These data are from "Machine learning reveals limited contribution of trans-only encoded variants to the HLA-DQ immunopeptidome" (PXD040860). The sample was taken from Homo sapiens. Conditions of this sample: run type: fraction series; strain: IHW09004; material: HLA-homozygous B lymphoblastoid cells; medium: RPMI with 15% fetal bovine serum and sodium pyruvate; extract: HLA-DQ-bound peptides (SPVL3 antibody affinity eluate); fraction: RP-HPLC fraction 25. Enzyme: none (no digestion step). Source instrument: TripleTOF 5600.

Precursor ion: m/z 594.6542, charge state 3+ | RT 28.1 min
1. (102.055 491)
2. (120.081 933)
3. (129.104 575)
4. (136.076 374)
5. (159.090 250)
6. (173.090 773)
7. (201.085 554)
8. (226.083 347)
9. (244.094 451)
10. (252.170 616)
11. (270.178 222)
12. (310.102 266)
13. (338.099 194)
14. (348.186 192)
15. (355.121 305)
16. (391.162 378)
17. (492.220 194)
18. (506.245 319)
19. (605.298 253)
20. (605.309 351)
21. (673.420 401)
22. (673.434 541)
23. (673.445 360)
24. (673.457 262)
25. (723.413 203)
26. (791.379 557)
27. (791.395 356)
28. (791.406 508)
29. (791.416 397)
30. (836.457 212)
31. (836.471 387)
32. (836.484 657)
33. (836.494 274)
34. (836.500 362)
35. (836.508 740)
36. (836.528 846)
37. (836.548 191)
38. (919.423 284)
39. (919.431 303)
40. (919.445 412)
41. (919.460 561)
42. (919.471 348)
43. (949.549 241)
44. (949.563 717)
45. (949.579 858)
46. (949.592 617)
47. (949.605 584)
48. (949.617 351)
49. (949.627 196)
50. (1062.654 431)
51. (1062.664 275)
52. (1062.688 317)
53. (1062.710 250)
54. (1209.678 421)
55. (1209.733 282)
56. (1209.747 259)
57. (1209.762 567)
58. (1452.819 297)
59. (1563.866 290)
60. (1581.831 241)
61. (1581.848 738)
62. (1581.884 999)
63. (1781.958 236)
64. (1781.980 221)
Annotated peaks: y4^2+ at 252.17, y6 at 673.43, y7 at 836.50, y8 at 949.58, y9 at 1062.66, y10 at 1209.73, y12 at 1452.82, y13 at 1581.85, y13^2+ at 791.42, b2 at 201.09, a2 at 173.09, p at 1781.96, internal-LYA at 348.19, internal-NEF at 391.16, Imm-E at 102.06, Imm-F at 120.08, Imm-Y at 136.08
Potential peptides:
- AEENEFILYAVRKSI | 0.99
PTMs: none
Elemental formula: C81H128N20O25
Calculated monoisotopic mass: 1780.9359 Da
Mass error: +2.7 ppm
Cleavages seen: 8 of 14
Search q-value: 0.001
From protein: Sortilin-related receptor (SORL1, Q92673)
Precursor neutral mass: 1780.941 Da
Residues the ladder does not order: A1-E2, N4-E5, A10-V11, R12-I15